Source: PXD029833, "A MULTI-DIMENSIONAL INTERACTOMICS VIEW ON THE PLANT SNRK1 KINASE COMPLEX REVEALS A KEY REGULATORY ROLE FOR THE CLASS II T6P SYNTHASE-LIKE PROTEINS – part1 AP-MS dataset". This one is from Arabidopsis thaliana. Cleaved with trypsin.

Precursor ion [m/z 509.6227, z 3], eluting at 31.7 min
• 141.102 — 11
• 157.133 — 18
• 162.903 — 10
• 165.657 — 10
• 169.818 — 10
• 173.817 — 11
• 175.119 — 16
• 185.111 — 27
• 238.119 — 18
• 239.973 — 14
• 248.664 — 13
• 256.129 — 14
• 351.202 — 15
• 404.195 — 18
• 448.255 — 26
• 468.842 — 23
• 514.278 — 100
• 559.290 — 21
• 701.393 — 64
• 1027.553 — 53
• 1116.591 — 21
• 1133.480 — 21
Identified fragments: a2+ at 157.133, y1+ at 175.119, int PAS-H2O at 238.119, int PAS at 256.129, y6++ at 351.202, y10++ at 514.278, y6+ at 701.393, y10+ at 1027.553
Peptide call: IATTLPASAPDSVKR 60% / none of these 40%
Precursor neutral mass: 1525.846 Da